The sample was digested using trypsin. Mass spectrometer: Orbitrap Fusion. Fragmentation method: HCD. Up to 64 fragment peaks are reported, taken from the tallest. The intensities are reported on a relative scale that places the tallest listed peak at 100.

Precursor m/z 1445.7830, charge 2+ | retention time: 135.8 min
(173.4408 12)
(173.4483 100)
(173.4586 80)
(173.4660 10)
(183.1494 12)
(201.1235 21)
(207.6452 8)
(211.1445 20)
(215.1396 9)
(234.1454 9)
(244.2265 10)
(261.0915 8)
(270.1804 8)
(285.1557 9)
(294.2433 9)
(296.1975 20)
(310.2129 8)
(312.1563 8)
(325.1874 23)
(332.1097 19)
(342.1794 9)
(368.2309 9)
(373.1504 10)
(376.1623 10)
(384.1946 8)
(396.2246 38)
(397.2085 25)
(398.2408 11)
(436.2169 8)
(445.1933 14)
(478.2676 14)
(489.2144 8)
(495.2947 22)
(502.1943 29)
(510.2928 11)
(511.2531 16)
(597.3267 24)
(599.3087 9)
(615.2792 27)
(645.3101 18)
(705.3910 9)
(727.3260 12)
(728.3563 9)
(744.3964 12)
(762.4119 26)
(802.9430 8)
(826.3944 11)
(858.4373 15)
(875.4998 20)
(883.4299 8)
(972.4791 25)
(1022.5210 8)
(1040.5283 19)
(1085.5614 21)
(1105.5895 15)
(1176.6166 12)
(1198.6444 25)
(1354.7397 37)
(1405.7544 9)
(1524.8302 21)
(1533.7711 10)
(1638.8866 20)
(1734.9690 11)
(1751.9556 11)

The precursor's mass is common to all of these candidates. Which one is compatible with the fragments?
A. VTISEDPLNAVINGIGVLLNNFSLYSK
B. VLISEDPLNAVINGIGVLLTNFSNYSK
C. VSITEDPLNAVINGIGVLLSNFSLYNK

(A)
The counts of b and y ions that match are 16 for A, 3 for B and 9 for C.

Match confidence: 99%
Ion assignments: 201.1235 is b2, 234.1454 is y2, 270.1804 is int. IGV, 285.1557 is int. NAV, 296.1975 is b3-H2O, 325.1874 is int. PLN, 332.1097 is int. SED, 342.1794 is int. LNN, 376.1623 is int. NNF, 396.2246 is int. PLNA, 397.2085 is y3, 398.2408 is int. LNAV, 445.1933 is int. ISED, 495.2947 is int. PLNAV, 510.2928 is y4, 511.2531 is int. FSLY, 597.3267 is y5, 645.3101 is b6, 744.3964 is y6, 858.4373 is y7, 972.4791 is y8, 1022.5210 is b10-H2O, 1040.5283 is b10, 1085.5614 is y9, 1198.6444 is y10, 1354.7397 is y12, 1524.8302 is y14, 1638.8866 is y15, 1751.9556 is y16